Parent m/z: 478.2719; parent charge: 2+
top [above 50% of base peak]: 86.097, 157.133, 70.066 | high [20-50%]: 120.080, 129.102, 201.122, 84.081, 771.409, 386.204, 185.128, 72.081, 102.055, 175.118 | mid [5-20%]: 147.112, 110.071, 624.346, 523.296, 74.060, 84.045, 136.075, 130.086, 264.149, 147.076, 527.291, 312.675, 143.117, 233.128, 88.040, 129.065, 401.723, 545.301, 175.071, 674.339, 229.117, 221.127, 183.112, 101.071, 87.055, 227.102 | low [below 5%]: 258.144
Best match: AIFTGYKR (99%)
Calculated mass: 954.5287 Da | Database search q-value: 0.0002 | Species: Sparus aurata | Observed mass: 954.529 Da | Order not shown by the fragments: A1-I2, G5-K7
Peaks accounted for: 74.060 (imm(T)), 84.081 (imm(K-NH3)), 86.097 (imm(L/I)), 120.080 (imm(F)), 136.075 (imm(Y)), 157.133 (a2), 175.118 (y1), 185.128 (b2), 312.675 (y5++), 523.296 (y4), 624.346 (y5), 771.409 (y6)

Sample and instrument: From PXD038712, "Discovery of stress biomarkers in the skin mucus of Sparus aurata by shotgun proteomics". Biological source: Sparus aurata. Digestion was done with trypsin. These spectra were measured on Q Exactive.